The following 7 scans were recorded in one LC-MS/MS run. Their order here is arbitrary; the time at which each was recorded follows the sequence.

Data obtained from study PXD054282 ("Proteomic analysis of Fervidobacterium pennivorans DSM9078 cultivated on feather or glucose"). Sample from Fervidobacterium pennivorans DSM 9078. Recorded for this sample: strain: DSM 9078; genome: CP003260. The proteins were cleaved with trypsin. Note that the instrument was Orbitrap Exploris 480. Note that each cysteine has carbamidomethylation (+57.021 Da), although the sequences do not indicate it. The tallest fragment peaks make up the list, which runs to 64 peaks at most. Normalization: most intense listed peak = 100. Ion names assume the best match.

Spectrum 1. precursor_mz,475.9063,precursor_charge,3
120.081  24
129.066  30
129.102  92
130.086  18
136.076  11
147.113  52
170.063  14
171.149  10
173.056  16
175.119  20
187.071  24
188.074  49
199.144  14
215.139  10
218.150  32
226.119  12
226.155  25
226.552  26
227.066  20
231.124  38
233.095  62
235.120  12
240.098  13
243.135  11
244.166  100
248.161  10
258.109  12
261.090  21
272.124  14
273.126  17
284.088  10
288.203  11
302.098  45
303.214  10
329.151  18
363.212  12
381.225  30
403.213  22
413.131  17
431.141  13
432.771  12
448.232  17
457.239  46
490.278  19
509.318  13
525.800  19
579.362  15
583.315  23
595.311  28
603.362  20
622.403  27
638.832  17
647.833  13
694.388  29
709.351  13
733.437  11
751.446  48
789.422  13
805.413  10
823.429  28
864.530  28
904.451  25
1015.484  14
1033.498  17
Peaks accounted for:
  147.11 y1
  244.17 y2
  381.23 y3
  509.32 y4
  622.40 y5
  751.45 y6
  864.53 y7
  432.77 y7++
  525.80 y9++
  583.32 y10++
  647.83 y11++
  261.09 b2
  129.10 y1-H2O
  130.09 y1-NH3
  226.16 y2-H2O
  363.21 y3-H2O
  733.44 y6-H2O
  638.83 y11-H2O++
  233.10 a2
  284.09 internal-EDG-H2O
  302.10 internal-EDG
  431.14 internal-EDGE
Interpretation: MEDGEIELKHPK (almost certain)
Elution time: 22.9 minutes

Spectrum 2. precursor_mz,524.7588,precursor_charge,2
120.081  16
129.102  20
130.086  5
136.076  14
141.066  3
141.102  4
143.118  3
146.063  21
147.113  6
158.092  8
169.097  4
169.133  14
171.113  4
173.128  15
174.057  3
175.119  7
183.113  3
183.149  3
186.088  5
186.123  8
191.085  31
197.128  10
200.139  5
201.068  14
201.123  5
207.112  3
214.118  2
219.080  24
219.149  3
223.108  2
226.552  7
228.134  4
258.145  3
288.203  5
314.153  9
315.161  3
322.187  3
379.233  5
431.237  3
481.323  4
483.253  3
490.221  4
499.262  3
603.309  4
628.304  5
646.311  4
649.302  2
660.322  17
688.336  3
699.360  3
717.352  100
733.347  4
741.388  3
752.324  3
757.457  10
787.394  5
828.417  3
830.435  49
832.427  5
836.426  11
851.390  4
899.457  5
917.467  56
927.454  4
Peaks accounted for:
  490.22 y4
  603.31 y5
  717.35 y7
  917.47 y9
  219.08 b2
  899.46 y9-H2O
  201.07 b2-H2O
  314.15 b3-H2O
  191.09 a2
  143.12 internal-LG-CO
  171.11 internal-LG
  173.13 internal-SL-CO
  183.11 internal-SL-H2O
  201.12 internal-SL
  228.13 internal-LGG
  258.15 internal-SLG
Interpretation: MSLGGLRDEA (almost certain)
Elution time: 48.1 minutes

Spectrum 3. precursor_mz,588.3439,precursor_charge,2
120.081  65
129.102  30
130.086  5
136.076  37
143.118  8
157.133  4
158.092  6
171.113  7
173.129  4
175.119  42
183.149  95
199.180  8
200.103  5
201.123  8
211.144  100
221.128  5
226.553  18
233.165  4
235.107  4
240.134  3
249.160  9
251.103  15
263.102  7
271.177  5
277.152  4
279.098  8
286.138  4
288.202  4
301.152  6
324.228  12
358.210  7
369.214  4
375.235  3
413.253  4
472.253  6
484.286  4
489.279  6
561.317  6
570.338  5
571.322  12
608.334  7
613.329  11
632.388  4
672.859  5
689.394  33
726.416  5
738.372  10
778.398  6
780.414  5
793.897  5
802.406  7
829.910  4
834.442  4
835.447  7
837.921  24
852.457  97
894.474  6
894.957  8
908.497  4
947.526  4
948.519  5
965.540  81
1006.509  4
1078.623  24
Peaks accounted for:
  175.12 y1
  288.20 y2
  375.24 y3
  489.28 y4
  689.39 y6
  852.46 y7
  965.54 y8
  1078.62 y9
  211.14 b2
  324.23 b3
  158.09 y1-NH3
  271.18 y2-NH3
  358.21 y3-NH3
  472.25 y4-NH3
  571.32 y5-NH3
  834.44 y7-H2O
  947.53 y8-H2O
  948.52 y8-NH3
  183.15 a2
  173.13 internal-TV-CO
  201.12 internal-TV
  249.16 internal-IY-CO
  277.15 internal-IY
  301.15 internal-VNS
  136.08 immonium Y
Interpretation: PLIYTVNSLR (almost certain)
Elution time: 89.2 minutes

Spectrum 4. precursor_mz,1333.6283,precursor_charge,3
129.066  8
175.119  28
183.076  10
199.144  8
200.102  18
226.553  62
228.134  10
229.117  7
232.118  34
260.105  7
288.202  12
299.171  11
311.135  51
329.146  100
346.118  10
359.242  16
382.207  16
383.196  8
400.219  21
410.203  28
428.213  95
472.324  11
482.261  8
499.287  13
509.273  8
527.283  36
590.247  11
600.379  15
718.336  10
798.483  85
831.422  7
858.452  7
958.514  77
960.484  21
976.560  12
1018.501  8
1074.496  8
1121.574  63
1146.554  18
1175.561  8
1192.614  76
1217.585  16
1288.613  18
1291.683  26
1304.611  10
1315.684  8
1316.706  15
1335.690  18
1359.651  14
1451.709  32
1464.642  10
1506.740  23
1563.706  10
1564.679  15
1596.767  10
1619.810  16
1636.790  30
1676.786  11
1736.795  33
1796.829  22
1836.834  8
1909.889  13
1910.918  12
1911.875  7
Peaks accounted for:
  175.12 y1
  288.20 y2
  359.24 y3
  472.32 y4
  600.38 y6
  798.48 y8
  958.51 y9
  1121.57 y10
  1192.61 y11
  1291.68 y12
  1451.71 y13
  1636.79 y15
  1796.83 y16
  1909.89 y17
  1736.80 y30++
  329.15 b3
  428.21 b4
  527.28 b5
  183.08 b2-H2O
  311.14 b3-H2O
  410.20 b4-H2O
  509.27 b5-H2O
  400.22 a4
  499.29 a5
  129.07 internal-GA
  199.14 internal-VV
  200.10 internal-AQ
  228.13 internal-QV
  260.11 internal-CV
  299.17 internal-AQV
  346.12 internal-CGQ
  590.25 internal-PSFEE
  718.34 internal-PSFEEK
Interpretation: EAQVVPSFEEKLENTECVLCGQCVAYCPTGALAIR (almost certain)
Elution time: 93.3 minutes

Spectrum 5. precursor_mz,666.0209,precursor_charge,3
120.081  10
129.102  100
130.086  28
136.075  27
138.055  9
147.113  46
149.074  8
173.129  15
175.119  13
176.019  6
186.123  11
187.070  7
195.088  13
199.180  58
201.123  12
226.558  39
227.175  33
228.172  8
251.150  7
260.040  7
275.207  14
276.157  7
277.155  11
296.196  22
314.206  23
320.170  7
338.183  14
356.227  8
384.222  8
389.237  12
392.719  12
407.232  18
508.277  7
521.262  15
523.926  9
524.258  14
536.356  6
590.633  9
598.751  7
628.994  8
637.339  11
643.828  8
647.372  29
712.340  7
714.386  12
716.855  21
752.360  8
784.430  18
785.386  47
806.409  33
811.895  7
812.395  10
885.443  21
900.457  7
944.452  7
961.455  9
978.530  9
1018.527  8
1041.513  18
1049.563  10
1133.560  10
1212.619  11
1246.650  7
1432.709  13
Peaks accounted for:
  147.11 y1
  275.21 y2
  647.37 y6
  784.43 y7
  392.72 y7++
  1018.53 y9
  1133.56 y10
  1246.65 y11
  1432.71 y13
  716.86 y13++
  785.39 y14++
  885.44 y16++
  590.63 y16+++
  227.18 b2
  314.21 b3
  978.53 b9
  1049.56 b10
  1212.62 b11
  811.90 b15++
  129.10 y1-H2O
  130.09 y1-NH3
  296.20 b3-H2O
  199.18 a2
  173.13 internal-IS-CO
  187.07 internal-GE
  195.09 internal-HG
  201.12 internal-IS
  228.17 internal-VK
  251.15 internal-IH
  320.17 internal-SIH-H2O
  338.18 internal-SIH
  136.08 immonium Y
  812.40 b15++ isotope
Interpretation: IISIHGEIDAYHSGEVKK (almost certain)
Elution time: 36.5 minutes

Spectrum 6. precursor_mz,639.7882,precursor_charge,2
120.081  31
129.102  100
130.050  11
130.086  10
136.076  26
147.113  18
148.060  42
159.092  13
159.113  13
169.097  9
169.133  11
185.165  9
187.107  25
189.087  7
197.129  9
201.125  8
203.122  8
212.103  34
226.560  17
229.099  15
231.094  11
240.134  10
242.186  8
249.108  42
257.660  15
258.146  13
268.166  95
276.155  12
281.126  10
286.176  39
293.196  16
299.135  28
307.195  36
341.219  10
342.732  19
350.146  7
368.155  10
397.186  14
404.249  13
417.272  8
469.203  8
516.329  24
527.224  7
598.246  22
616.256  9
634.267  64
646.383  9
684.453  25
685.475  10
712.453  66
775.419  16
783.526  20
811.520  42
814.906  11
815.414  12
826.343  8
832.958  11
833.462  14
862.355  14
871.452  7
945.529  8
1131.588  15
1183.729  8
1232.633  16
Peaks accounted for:
  148.06 y1
  249.11 y2
  634.27 y6
  862.36 y8
  187.11 b2
  286.18 b3
  130.05 y1-H2O
  616.26 y6-H2O
  169.10 b2-H2O
  268.17 b3-H2O
  159.11 a2
  281.13 internal-PNS-H2O
  299.14 internal-PNS
Interpretation: VSVMPMPNSSTE (almost certain)
Elution time: 62.3 minutes

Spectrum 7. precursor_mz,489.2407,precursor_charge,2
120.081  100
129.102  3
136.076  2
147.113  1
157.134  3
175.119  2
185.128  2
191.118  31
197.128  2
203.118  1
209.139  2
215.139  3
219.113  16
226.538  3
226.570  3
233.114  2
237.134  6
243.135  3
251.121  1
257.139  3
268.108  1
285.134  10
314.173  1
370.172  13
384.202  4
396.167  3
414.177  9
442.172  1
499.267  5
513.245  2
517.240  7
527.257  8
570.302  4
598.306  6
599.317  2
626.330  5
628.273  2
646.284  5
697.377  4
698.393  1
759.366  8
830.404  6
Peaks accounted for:
  233.11 y2
  370.17 y3
  517.24 y4
  646.28 y5
  759.37 y6
  830.40 y7
  219.11 b2
  628.27 y5-H2O
  191.12 a2
  157.13 internal-AL-CO
  185.13 internal-AL
  209.14 internal-HV-CO
  215.14 internal-LE-CO
  237.13 internal-HV
  243.14 internal-LE
  257.14 internal-FH-CO
  285.13 internal-FH
  314.17 internal-ALE
  384.20 internal-FHV
  396.17 internal-EFH-H2O
  414.18 internal-EFH
  513.25 internal-EFHV
  527.26 internal-LEFH
  120.08 immonium F
Interpretation: FALEFHVD (almost certain)
Elution time: 77.3 minutes